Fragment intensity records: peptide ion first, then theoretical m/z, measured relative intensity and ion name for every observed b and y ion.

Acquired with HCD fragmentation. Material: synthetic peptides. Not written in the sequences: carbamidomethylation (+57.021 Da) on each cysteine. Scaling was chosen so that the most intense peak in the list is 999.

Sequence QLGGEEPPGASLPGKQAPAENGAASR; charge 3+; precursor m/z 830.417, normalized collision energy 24
add_peak(175.119, 43)[y1] add_peak(242.150, 124)[b2] add_peak(436.715, 52)[y9++] add_peak(485.235, 50)[b5] add_peak(614.278, 74)[b6] add_peak(677.347, 227)[y14++]
add_peak(809.415, 142)[b17++] add_peak(872.422, 242)[y9] add_peak(889.961, 239)[y19++] add_peak(938.487, 999)[y20++] add_peak(943.459, 66)[y10] add_peak(1003.008, 126)[y21++]
add_peak(1096.041, 99)[y23++] add_peak(1124.551, 400)[y24++] add_peak(1353.687, 63)[y14]

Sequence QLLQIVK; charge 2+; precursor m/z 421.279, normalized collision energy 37
add_peak(147.113, 799)[y1] add_peak(242.150, 999)[b2] add_peak(246.181, 574)[y2] add_peak(300.708, 7)[y5++] add_peak(355.234, 468)[b3] add_peak(359.265, 282)[y3]
add_peak(483.293, 23)[b4] add_peak(487.324, 187)[y4] add_peak(600.408, 288)[y5] add_peak(713.492, 33)[y6]

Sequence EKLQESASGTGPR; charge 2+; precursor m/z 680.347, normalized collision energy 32
add_peak(175.119, 23)[y1] add_peak(258.145, 255)[b2] add_peak(272.172, 44)[y2] add_peak(323.169, 14)[y7++] add_peak(329.193, 100)[y3] add_peak(371.229, 589)[b3]
add_peak(430.241, 42)[y4] add_peak(487.262, 161)[y5] add_peak(495.236, 23)[y10++] add_peak(499.287, 90)[b4] add_peak(551.778, 26)[y11++] add_peak(574.294, 312)[y6]
add_peak(593.291, 25)[b12++] add_peak(615.826, 291)[y12++] add_peak(628.330, 70)[b5] add_peak(645.331, 325)[y7] add_peak(715.362, 35)[b6] add_peak(732.363, 926)[y8]
add_peak(786.399, 10)[b7] add_peak(861.406, 999)[y9] add_peak(873.431, 13)[b8] add_peak(930.453, 4)[b9] add_peak(989.465, 996)[y10] add_peak(1031.500, 10)[b10]
add_peak(1088.522, 6)[b11] add_peak(1102.549, 915)[y11]

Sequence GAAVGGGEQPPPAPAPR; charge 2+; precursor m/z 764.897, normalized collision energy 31
add_peak(129.066, 32)[b2] add_peak(175.119, 19)[y1] add_peak(200.103, 254)[b3] add_peak(272.172, 65)[y2] add_peak(299.171, 63)[b4] add_peak(356.193, 29)[b5]
add_peak(401.732, 103)[y8++] add_peak(413.214, 27)[b6] add_peak(440.262, 184)[y4] add_peak(470.236, 23)[b7] add_peak(599.278, 95)[b8] add_peak(608.352, 54)[y6]
add_peak(615.815, 23)[y13++] add_peak(705.404, 174)[y7] add_peak(727.337, 88)[b9] add_peak(802.457, 999)[y8] add_peak(824.390, 32)[b10] add_peak(930.516, 134)[y9]
add_peak(1059.558, 42)[y10] add_peak(1089.532, 22)[b13] add_peak(1116.580, 77)[y11] add_peak(1173.601, 105)[y12] add_peak(1230.623, 357)[y13] add_peak(1329.691, 25)[y14]

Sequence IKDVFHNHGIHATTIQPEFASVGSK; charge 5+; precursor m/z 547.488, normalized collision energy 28
add_peak(147.113, 120)[y1] add_peak(234.145, 34)[y2] add_peak(239.137, 11)[y5++] add_peak(242.186, 46)[b2] add_peak(274.656, 23)[y6++] add_peak(291.166, 172)[y3]
add_peak(348.190, 77)[y7++] add_peak(357.213, 17)[b3] add_peak(390.235, 103)[y4] add_peak(433.563, 9)[b11+++] add_peak(456.282, 7)[b4] add_peak(457.242, 22)[b12+++]
add_peak(461.237, 589)[y9++] add_peak(477.267, 322)[y5] add_peak(490.925, 106)[b13+++] add_peak(496.259, 16)[b8++] add_peak(524.607, 329)[b14+++] add_peak(524.939, 320)[y15+++]
add_peak(525.267, 149)[y10++] add_peak(548.304, 999)[y6] add_peak(562.302, 160)[b15+++] add_peak(562.633, 118)[y16+++] add_peak(603.350, 9)[b5] add_peak(604.988, 466)[b16+++]
add_peak(632.333, 10)[y12++] add_peak(637.339, 21)[b17+++] add_peak(649.841, 40)[b11++] add_peak(665.341, 15)[y19+++] add_peak(680.353, 18)[b18+++] add_peak(685.360, 30)[b12++]
add_peak(695.372, 706)[y7] add_peak(718.375, 11)[y14++] add_peak(735.884, 46)[b13++] add_peak(740.409, 9)[b6] add_peak(786.408, 250)[b14++] add_peak(786.904, 197)[y15++]
add_peak(842.950, 232)[b15++] add_peak(843.446, 212)[y16++] add_peak(906.979, 140)[b16++] add_peak(921.468, 227)[y9] add_peak(1020.026, 9)[b18++]

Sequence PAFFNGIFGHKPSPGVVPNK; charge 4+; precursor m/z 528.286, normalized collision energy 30
add_peak(147.113, 108)[y1] add_peak(169.097, 252)[b2] add_peak(179.608, 11)[y3++] add_peak(229.142, 17)[y4++] add_peak(261.156, 100)[y2] add_peak(316.166, 178)[b3]
add_peak(355.713, 375)[y7++] add_peak(358.208, 999)[y3] add_peak(387.224, 58)[y11+++] add_peak(406.231, 73)[y12+++] add_peak(447.756, 28)[y9++] add_peak(455.254, 367)[y13+++]
add_peak(457.277, 241)[y4] add_peak(463.234, 153)[b4] add_peak(492.949, 27)[y14+++] add_peak(499.926, 15)[b14+++] add_peak(511.803, 90)[y10++] add_peak(511.956, 32)[y15+++]
add_peak(518.933, 21)[b15+++] add_peak(544.769, 11)[b10++] add_peak(549.970, 21)[y16+++] add_peak(551.956, 57)[b16+++] add_peak(556.345, 54)[y5] add_peak(577.277, 52)[b5]
add_peak(580.333, 131)[y11++] add_peak(584.979, 21)[b17+++] add_peak(598.993, 75)[y17+++] add_peak(608.844, 376)[y12++] add_peak(613.367, 159)[y6] add_peak(634.298, 497)[b6]
add_peak(648.016, 123)[y18+++] add_peak(655.344, 35)[b19+++] add_peak(671.695, 67)[y19+++] add_peak(682.378, 974)[y13++] add_peak(700.859, 67)[b13++] add_peak(710.420, 158)[y7]
add_peak(738.920, 31)[y14++] add_peak(747.382, 136)[b7] add_peak(767.430, 75)[y15++] add_peak(777.896, 44)[b15++] add_peak(797.452, 26)[y8] add_peak(824.452, 119)[y16++]
add_peak(827.430, 80)[b16++] add_peak(876.965, 24)[b17++] add_peak(894.504, 407)[y9] add_peak(897.986, 84)[y17++] add_peak(1022.599, 62)[y10]

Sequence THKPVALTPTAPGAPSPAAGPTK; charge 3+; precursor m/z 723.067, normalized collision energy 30
add_peak(147.113, 49)[y1] add_peak(184.108, 25)[b3++] add_peak(239.114, 314)[b2] add_peak(321.184, 62)[y7++] add_peak(345.213, 44)[y3] add_peak(367.209, 129)[b3]
add_peak(402.235, 126)[y4] add_peak(413.227, 193)[y9++] add_peak(424.753, 102)[b8++] add_peak(448.745, 58)[y10++] add_peak(473.272, 120)[y5] add_peak(473.279, 120)[b9++]
add_peak(477.256, 23)[y11++] add_peak(523.803, 67)[b10++] add_peak(525.783, 802)[y12++] add_peak(559.322, 162)[b11++] add_peak(561.301, 125)[y13++] add_peak(563.330, 55)[b5]
add_peak(634.367, 55)[b6] add_peak(636.359, 77)[b13++] add_peak(641.362, 325)[y7] add_peak(660.351, 215)[y15++] add_peak(671.878, 50)[b14++] add_peak(728.394, 98)[y8]
add_peak(747.451, 117)[b7] add_peak(825.446, 979)[y9] add_peak(848.499, 336)[b8] add_peak(896.484, 88)[y10] add_peak(953.505, 217)[y11] add_peak(1050.558, 999)[y12]
add_peak(1117.636, 245)[b11] add_peak(1121.595, 69)[y13] add_peak(1222.643, 46)[y14] add_peak(1319.695, 53)[y15] add_peak(1342.748, 32)[b14]

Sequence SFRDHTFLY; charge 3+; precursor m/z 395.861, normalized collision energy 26
add_peak(182.081, 739)[y1] add_peak(235.108, 4)[b2] add_peak(295.165, 13)[y2] add_peak(322.151, 52)[b5++] add_peak(372.675, 624)[b6++] add_peak(446.209, 999)[b7++]
add_peak(502.751, 502)[b8++] add_peak(506.236, 13)[b4] add_peak(643.295, 82)[b5] add_peak(744.342, 92)[b6] add_peak(891.411, 151)[b7]

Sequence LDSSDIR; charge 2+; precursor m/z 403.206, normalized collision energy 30
add_peak(175.119, 273)[y1] add_peak(229.118, 285)[b2] add_peak(288.203, 999)[y2] add_peak(403.230, 213)[y3] add_peak(490.262, 74)[y4] add_peak(577.294, 893)[y5]
add_peak(692.321, 832)[y6]

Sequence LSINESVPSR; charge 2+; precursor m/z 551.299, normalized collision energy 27
add_peak(175.119, 29)[y1] add_peak(201.123, 293)[b2] add_peak(262.151, 23)[y2] add_peak(314.207, 23)[b3] add_peak(337.677, 3)[y6++] add_peak(359.204, 762)[y3]
add_peak(394.698, 70)[y7++] add_peak(428.250, 62)[b4] add_peak(451.241, 203)[y8++] add_peak(458.272, 196)[y4] add_peak(494.757, 37)[y9++] add_peak(545.304, 636)[y5]
add_peak(557.293, 57)[b5] add_peak(644.325, 12)[b6] add_peak(674.347, 416)[y6] add_peak(743.393, 24)[b7] add_peak(788.390, 999)[y7] add_peak(901.474, 281)[y8]
add_peak(988.506, 216)[y9]

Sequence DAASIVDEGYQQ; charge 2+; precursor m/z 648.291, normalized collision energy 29
add_peak(147.076, 999)[y1] add_peak(187.071, 208)[b2] add_peak(258.108, 368)[b3] add_peak(275.135, 99)[y2] add_peak(345.140, 145)[b4] add_peak(458.225, 93)[b5]
add_peak(557.293, 80)[b6] add_peak(858.384, 95)[b9]